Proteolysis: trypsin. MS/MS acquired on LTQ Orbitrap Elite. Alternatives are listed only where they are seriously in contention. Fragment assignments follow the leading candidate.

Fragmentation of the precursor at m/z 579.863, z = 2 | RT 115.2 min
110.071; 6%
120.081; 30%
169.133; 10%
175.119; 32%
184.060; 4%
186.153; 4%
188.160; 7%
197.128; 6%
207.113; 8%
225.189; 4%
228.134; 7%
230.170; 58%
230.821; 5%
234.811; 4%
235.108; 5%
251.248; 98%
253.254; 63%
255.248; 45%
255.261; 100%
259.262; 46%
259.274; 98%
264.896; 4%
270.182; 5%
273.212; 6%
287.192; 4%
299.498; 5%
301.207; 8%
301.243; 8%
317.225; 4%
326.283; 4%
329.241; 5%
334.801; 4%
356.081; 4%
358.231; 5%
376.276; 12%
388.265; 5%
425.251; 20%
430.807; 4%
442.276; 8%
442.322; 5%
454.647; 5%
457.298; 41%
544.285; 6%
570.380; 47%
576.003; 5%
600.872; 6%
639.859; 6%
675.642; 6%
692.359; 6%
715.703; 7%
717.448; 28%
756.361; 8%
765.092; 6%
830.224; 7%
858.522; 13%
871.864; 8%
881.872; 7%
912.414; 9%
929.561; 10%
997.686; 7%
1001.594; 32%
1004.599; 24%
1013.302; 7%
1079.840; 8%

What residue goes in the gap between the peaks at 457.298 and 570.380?
Taking the difference yields 113.082, in agreement with leucine or isoleucine (L/I), residue mass 113.084.

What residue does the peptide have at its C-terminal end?
Arginine, written R.

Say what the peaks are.
120.081 [Imm-F], 175.119 [y1], 230.170 [tag ion], 270.182 [internal-GVL], 273.212 [a1], 301.207 [b1], 358.231 [b2], 425.251 [y4-NH3], 442.276 [y4], 457.298 [b3], 570.380 [b4], 717.448 [b5], 858.522 [y8]

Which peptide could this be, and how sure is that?
* (+229.16)-AGVLFPVAR (very high)

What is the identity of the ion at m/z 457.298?
m/z 457.298 is assigned as b3, that is, the first 3 residues (AGV), charge 1+.

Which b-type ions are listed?
b1, b2, b3, b4 and b5.